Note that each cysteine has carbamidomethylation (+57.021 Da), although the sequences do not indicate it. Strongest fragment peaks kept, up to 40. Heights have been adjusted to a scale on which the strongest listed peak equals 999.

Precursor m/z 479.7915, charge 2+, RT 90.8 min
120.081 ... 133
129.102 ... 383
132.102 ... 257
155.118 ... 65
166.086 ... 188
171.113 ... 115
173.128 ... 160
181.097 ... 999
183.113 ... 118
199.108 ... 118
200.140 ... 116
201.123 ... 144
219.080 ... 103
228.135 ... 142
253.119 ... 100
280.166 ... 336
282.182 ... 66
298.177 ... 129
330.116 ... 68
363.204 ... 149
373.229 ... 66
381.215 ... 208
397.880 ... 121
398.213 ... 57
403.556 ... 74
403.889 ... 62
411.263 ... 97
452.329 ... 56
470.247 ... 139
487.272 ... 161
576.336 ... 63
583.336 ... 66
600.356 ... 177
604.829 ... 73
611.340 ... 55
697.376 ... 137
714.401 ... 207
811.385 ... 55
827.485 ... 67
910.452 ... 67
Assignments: y1 at 132.10; b3 at 373.23; b4 at 487.27; b5 at 600.36; b6 at 714.40; b7 at 827.49; b4-NH3 at 470.25; b5-NH3 at 583.34; b6-NH3 at 697.38
Best candidate: KMININIL (prob. 99%)
Mods: none; Calculated monoisotopic mass: 957.5681 Da; Backbone bonds with an ion: 5 of 7; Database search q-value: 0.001; From protein: Very-long-chain 3-oxoacyl-CoA reductase (HSD17B12, Q53GQ0); Location: 156-163; Precursor neutral mass: 957.568 Da

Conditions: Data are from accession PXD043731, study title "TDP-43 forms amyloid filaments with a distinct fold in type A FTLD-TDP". Species sampled: Homo sapiens. The digest was prepared with chymotrypsin. Which instrument and fragmentation? Orbitrap Eclipse and HCD.